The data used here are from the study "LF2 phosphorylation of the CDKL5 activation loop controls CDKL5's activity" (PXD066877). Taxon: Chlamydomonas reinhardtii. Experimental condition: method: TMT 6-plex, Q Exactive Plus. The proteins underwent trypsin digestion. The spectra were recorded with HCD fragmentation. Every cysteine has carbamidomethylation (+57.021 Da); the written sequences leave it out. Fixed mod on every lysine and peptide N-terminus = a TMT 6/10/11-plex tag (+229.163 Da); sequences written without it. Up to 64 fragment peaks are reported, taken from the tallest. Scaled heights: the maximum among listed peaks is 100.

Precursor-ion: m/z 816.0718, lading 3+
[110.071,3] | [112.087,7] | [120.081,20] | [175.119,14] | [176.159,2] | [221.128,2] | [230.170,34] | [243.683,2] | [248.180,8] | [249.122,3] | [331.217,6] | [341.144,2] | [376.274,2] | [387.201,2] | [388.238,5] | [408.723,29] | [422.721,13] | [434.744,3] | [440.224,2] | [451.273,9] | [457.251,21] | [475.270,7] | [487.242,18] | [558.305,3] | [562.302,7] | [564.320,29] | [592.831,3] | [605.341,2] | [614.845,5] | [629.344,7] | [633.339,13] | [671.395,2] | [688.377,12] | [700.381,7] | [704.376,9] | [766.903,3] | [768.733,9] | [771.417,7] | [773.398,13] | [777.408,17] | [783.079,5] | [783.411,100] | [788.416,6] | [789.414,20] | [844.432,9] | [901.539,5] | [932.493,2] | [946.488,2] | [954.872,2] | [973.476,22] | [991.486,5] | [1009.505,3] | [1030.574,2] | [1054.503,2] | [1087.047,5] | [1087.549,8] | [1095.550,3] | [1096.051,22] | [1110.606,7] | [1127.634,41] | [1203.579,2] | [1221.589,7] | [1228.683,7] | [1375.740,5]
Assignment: TGSSAAS[Phospho]AEFTPESKPANR
Assignment confidence: almost certain
Modifications: phosphorylation on S7; Theoretical neutral mass: 2445.1943 Da; Mass error: -0.3 ppm; Cleavages seen: 14 of 18; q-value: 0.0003; Source protein: Uncharacterized protein (CHLRE_05g241900v5, A0A2K3DSJ4); Location: 24-42; Measured neutral mass: 2445.194 Da; Residues the ladder does not order: A8-E9, S14-K15, P16-N18
Marked peaks:
ion	m/z
y1	175.119
y4	457.251
y6	901.539
y6(2+)	451.273
y7	1030.574
y8	1127.634
y8(2+)	564.320
y9	1228.683
y9(2+)	614.845
y10	1375.740
y10(2+)	688.377
y12(2+)	788.416
b1	331.217
b2	388.238
b3	475.270
b4	562.302
b5	633.339
b6	704.376
y4-NH3	440.224
y8-NH3	1110.606
y18-H3PO4(2+)	1009.505
b7-H3PO4	773.398
b8-H3PO4	844.432
b9-H3PO4	973.476
b11-H3PO4	1221.589
b15-H3PO4(2+)	946.488
b18-H3PO4(2+)	1087.549
a5	605.341
p-H3PO4(3+)	783.411
int(FT-CO)	221.128
int(FT)	249.122
int(PESK)	671.395
R-NH3 immonium	112.087
F immonium	120.081
cleaved tag	230.170